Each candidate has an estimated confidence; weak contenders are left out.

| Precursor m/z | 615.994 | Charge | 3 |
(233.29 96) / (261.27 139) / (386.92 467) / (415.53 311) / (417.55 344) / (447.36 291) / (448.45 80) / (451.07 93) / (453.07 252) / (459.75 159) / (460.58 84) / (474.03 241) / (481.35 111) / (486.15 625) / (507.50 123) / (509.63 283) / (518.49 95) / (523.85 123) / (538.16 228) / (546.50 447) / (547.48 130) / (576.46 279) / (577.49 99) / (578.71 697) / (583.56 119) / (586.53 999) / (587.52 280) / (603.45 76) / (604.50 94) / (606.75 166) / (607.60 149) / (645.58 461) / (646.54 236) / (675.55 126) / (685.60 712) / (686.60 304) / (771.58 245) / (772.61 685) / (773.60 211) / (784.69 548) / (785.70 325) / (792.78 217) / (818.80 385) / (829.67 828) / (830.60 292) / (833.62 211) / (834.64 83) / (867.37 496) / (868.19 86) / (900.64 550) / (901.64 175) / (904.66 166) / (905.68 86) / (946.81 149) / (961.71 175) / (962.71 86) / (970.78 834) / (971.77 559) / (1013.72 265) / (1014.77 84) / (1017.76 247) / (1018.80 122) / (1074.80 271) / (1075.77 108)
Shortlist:
  IPWAHLDIAGPVWNEK	99%
Chemical formula: C88H128N22O22
Bonds covered: 8 of 15
Neutral mass: 1844.960 Da
Order not fixed by the main ion series: W3-D7, W13-K16
Fragment assignments:
y(6)++ 386.92
y(7)++ 415.53
b(7)++ 417.55
y(8)++ 451.07
b(8)++ 474.03
y(9)++ 507.50
b(9)++ 509.63
b(10)++ 538.16
y(4) 576.46
y(4) iso1 577.49
y(15)+++ 578.71
b(11)++ 586.53
y(5) 675.55
y(6) 772.61
y(6) iso1 773.60
y(14)++ 818.80
y(7) 829.67
y(7) iso1 830.60
b(7) 833.62
b(7) iso1 834.64
y(15)++ 867.37
y(8) 900.64
y(8) iso1 901.64
b(8) 946.81
y(9) 1013.72
y(9) iso1 1014.77
b(9) 1017.76
b(9) iso1 1018.80
b(10) 1074.80
b(10) iso1 1075.77

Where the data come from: Biological source: Selaginella moellendorffii. Cleavage enzyme: trypsin. Note that the instrument was Orbitrap Fusion Lumos. MS2 resolution: low (0.5 m/z tolerance).